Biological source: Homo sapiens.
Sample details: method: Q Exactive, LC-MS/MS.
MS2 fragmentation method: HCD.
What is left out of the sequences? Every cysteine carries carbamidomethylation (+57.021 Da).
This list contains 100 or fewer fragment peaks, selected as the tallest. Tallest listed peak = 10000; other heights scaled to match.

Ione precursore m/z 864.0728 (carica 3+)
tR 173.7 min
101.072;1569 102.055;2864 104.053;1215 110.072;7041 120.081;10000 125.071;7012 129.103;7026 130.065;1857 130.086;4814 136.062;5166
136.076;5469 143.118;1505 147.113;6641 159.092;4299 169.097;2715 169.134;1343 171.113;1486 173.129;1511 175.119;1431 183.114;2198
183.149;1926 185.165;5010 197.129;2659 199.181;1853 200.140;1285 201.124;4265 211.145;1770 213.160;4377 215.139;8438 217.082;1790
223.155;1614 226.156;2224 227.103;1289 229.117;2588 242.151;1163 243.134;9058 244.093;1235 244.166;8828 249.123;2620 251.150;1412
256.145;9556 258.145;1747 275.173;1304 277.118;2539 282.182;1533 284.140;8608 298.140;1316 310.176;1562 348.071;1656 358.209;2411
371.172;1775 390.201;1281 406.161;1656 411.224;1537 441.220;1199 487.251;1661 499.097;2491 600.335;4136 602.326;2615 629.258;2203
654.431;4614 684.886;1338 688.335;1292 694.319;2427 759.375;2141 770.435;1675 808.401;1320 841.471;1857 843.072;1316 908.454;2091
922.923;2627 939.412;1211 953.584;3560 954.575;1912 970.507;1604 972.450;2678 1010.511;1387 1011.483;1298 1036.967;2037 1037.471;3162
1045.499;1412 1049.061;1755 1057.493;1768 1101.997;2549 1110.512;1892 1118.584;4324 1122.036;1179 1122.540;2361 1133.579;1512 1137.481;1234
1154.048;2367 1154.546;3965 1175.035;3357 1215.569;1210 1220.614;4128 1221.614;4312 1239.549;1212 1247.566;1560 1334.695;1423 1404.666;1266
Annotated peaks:
256.145	a2
244.166	y2
284.140	b2
110.072	immonium H
129.103	y1-H2O
147.113	y1
136.076	immonium Y
130.086	y1-NH3
1221.614	y11 M+1
159.092	immonium W
600.335	y5
1220.614	y11
1154.546	y20(2+) M+1
102.055	immonium E
1101.997	y19-NH3(2+)
358.209	y3
1154.048	y20(2+)
1122.540	y20-CH4SO(2+) M+1
226.156	y2-H2O
629.258	b10(2+)
1110.512	y19(2+)
841.471	y8
371.172	b3
770.435	y7
487.251	y4
970.507	y9
1133.579	y10
104.053	immonium M
939.412	b16(2+)
1122.036	y20-CH4SO(2+)
242.151	int. AGI
Peptide: PWSMDENLM[+15.9949]HISYEAGILENPK
Estimated confidence: toss-up, 60%
Other possibilities: PWSM[+15.9949]DENLMHISYEAGILENPK - toss-up, 40%
These differ only in where the modification sits.
Protein match: Argininosuccinate synthase (ASS1, P00966)
Taxon: Homo sapiens